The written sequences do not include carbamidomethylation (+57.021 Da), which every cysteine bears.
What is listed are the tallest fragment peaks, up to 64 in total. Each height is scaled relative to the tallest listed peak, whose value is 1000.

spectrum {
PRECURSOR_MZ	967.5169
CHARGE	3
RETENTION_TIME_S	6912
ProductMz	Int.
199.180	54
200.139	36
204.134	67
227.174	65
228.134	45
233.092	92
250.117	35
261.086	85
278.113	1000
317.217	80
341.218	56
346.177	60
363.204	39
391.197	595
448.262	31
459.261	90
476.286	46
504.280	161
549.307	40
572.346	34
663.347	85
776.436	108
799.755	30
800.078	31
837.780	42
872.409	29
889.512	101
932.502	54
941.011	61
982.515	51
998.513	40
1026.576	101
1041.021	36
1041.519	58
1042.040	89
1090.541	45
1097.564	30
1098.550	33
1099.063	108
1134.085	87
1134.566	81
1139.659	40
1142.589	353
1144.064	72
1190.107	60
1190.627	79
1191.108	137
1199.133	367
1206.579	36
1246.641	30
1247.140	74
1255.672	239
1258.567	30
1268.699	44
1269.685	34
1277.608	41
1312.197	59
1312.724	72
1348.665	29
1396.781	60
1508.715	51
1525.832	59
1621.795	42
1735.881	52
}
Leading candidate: YNIILSNSDQNLEKELHLLNTMLGK
Conf.: high
Modifications: none
Molecular formula: C127H210N34O41S
Calculated monoisotopic mass: 2899.5113 Da
Mass error: +6.0 ppm
Backbone bonds with an ion: 20 of 24
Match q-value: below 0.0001
Species: Bacillus atrophaeus
Measured neutral mass: 2899.529 Da
Ions assigned: [(199.180, "int(II-28)"), (200.139, "int(NI-28)"), (204.134, "y2"), (227.174, "int(II)"), (228.134, "int(NI)"), (250.117, "a2"), (261.086, "b2-17"), (278.113, "b2"), (317.217, "y3"), (341.218, "int(NII)"), (346.177, "int(TML)"), (363.204, "a3"), (391.197, "b3"), (448.262, "y4"), (476.286, "a4"), (504.280, "b4"), (549.307, "y5"), (663.347, "y6"), (776.436, "y7"), (889.512, "y8"), (932.502, "y16-17(2+)"), (941.011, "y16(2+)"), (998.513, "y17(2+)"), (1026.576, "y9"), (1042.040, "y18(2+)"), (1090.541, "y19-17(2+)"), (1099.063, "y19(2+)"), (1134.085, "y20-17(2+)"), (1139.659, "y10"), (1142.589, "y20(2+)"), (1190.107, "y21-18(2+)"), (1190.627, "y21-17(2+)"), (1199.133, "y21(2+)"), (1246.641, "y22-18(2+)"), (1247.140, "y22-17(2+)"), (1255.672, "y22(2+)"), (1268.699, "y11"), (1312.197, "y23(2+)"), (1396.781, "y12"), (1525.832, "y13")]

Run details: The sample was taken from Bacillus atrophaeus ATCC 9372. Sample conditions: strain: ATCC 9372; material: spores; extract: SDS-PAGE single band, trypsin digest. Digested with trypsin. Which instrument? Q Exactive HF.